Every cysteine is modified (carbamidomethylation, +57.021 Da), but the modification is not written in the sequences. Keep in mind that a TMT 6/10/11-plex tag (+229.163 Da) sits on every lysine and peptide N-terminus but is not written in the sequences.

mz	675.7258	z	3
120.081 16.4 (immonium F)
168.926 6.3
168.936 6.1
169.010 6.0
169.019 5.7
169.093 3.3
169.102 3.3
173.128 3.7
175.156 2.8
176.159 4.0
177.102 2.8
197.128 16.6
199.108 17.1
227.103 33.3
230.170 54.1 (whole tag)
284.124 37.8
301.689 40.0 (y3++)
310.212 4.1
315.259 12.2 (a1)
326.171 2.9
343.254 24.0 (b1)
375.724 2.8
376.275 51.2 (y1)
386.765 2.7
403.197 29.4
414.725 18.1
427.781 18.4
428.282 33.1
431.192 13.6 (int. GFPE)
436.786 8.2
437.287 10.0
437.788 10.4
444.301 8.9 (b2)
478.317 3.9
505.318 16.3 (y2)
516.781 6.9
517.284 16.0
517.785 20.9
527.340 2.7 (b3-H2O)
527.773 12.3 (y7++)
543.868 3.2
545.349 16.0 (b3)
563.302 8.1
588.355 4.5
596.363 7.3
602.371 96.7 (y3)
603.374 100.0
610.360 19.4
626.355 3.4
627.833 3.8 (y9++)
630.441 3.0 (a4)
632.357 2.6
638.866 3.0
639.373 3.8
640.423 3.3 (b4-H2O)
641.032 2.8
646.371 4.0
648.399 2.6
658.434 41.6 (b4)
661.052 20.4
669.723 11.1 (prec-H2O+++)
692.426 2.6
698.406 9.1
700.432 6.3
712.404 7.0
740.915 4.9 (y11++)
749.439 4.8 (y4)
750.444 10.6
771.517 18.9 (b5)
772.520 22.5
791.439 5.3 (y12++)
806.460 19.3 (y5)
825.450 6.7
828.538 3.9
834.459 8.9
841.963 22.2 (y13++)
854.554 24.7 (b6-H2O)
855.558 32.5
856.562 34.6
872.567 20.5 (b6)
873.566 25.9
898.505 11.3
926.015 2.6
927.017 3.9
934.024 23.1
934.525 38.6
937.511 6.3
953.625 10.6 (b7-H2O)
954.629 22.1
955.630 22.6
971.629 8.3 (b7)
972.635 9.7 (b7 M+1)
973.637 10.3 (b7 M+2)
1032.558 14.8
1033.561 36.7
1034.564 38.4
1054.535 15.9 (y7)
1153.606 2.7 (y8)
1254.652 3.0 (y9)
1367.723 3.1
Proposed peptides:
#1 ITTLITVPEGFPEK plus a sodium ion in place of a proton (+21.982 Da), site not determined	fairly high
Source protein: Osmotically inducible protein OsmC (DQK91_04520, A0A6P1ZK12) | Location: 88-101 | Observed mass: 2024.156 Da

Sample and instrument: Derived from Oceanidesulfovibrio marinus. Sample conditions: run type: fraction series; strain: CS1; material: cells. The protease here was trypsin. For these measurements the instrument was Q Exactive Plus and fragmentation was done by HCD.